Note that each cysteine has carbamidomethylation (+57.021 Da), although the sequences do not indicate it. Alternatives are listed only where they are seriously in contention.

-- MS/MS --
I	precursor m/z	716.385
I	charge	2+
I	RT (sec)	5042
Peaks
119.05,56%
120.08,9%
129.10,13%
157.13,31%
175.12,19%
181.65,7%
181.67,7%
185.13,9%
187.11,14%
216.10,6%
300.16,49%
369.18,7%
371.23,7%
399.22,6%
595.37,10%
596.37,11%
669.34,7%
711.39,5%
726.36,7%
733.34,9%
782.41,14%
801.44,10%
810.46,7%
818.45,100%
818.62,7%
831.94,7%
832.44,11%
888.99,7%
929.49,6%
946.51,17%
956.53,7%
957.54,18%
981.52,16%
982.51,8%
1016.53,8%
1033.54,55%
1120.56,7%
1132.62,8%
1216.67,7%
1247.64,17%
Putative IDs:
  AIDVSQPTLNAFR (near certain, 99%)
Mods: none; Molecular formula: C63H102N18O20; Theoretical neutral mass: 1430.7518 Da; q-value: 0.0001; From protein: Putative amidase AmiA2 (amiA2, P9WQ99); Protein positions: 47-59
Peak assignments:
* 175.12 = y1
* 818.45 = y7
* 946.51 = y8
* 1033.54 = y9
* 1132.62 = y10
* 1247.64 = y11
* 185.13 = b2
* 300.16 = b3
* 399.22 = b4
* 929.49 = y8-NH3
* 1016.53 = y9-NH3
* 157.13 = a2
* 371.23 = a4
* 187.11 = internal VS
* 216.10 = internal SQ
* 120.08 = immonium F

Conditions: The sample was sourced from Mycobacterium tuberculosis H37Rv. Digest: trypsin. The peptides were measured on Orbitrap Eclipse.